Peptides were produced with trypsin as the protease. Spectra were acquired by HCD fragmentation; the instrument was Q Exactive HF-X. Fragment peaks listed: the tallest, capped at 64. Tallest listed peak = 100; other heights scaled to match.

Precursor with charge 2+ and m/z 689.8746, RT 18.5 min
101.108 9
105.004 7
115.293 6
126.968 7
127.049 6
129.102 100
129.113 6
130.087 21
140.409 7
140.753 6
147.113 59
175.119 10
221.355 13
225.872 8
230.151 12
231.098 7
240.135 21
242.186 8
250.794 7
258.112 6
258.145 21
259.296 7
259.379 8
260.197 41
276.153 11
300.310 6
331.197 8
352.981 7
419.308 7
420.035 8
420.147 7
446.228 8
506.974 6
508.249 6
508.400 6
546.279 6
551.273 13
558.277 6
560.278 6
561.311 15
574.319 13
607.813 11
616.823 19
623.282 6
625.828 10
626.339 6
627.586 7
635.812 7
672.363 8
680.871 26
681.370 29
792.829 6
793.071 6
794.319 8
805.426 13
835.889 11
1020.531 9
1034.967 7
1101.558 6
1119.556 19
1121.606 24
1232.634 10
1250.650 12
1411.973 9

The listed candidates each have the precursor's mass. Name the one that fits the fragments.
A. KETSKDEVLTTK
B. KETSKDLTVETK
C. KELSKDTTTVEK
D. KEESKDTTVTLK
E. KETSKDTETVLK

E, namely KETSKDTETVLK.

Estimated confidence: high, 99%
Peak identities: 101.108 = a(1) | 129.102 = y(1)-H2O | 130.087 = y(1)-NH3 | 147.113 = y(1) | 230.151 = a(2) | 231.098 = internal-ET | 240.135 = b(2)-H2O | 242.186 = y(2)-H2O | 258.145 = b(2) | 260.197 = y(2) | 331.197 = a(3) | 446.228 = b(4) | 551.273 = b(10)-H2O^2 | 560.278 = b(10)^2 | 561.311 = y(10)^2 | 574.319 = b(5) | 607.813 = b(11)-H2O^2 | 616.823 = b(11)^2 | 625.828 = y(11)^2 | 680.871 = precursor-H2O^2 | 681.370 = precursor-H2O^2 13C | 805.426 = y(7) | 1119.556 = b(10) | 1121.606 = y(10) | 1232.634 = b(11) | 1250.650 = y(11)